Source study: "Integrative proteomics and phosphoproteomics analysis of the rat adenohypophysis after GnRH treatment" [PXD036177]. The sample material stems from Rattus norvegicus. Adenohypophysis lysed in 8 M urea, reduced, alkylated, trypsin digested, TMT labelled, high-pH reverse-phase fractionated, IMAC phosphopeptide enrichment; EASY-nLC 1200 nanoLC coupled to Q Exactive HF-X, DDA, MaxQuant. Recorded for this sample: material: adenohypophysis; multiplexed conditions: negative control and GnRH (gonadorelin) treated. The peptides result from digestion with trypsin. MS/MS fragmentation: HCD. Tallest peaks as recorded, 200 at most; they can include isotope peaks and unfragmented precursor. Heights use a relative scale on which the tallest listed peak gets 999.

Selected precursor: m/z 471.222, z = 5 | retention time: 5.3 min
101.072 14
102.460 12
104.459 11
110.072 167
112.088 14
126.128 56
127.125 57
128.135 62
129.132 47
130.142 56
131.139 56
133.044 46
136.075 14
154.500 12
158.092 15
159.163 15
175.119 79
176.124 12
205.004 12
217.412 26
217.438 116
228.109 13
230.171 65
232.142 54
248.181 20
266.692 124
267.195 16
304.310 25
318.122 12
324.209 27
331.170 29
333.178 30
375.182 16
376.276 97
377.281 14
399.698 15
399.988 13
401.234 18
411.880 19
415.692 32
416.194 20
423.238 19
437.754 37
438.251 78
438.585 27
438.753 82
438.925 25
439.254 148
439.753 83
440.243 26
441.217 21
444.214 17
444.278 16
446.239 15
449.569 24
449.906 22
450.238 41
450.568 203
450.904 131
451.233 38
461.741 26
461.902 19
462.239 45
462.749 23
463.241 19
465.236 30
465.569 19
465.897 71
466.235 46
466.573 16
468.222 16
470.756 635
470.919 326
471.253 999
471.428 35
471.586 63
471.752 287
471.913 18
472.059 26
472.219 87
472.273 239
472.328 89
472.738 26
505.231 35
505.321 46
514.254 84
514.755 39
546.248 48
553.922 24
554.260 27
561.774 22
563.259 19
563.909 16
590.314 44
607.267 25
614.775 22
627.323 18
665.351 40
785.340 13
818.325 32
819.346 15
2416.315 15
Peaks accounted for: y1 = 376.28; y2 = 505.32; y3 = 665.35; y3^2 = 333.18; y6^2 = 546.25; y7^2 = 614.78; b3^2 = 331.17; b4^2 = 399.70; b7^2 = 514.25; b12^3 = 563.26; b5-H2O^2 = 441.22; b8-NH3^2 = 554.26; imm H = 110.07; imm R-NH3 = 112.09; imm C(cam) = 133.04; whole tag = 230.17; reporter = 126.13; reporter = 127.13; reporter = 128.14; reporter = 129.13; reporter = 130.14; reporter = 131.14; y1 13C = 377.28; b7^2 13C = 514.76
Candidates:
* (+229.16)-C(+57.02)RDHTAGPHC(+57.02)EHC(+57.02)EK(+229.16) | firm, 98%
Mods: a TMT 6/10/11-plex tag on the N-terminus, carbamidomethylation on C1, carbamidomethylation on C10, carbamidomethylation on C13 and a TMT 6/10/11-plex tag on K15
Theoretical neutral mass: 2351.0723 Da
Share of listed intensity explained: 18%
Backbone bonds with an ion: 8 of 14
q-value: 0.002
Observed mass: 2351.074 Da
Order taken from the database: C1-D3, T5-G7, C10-H12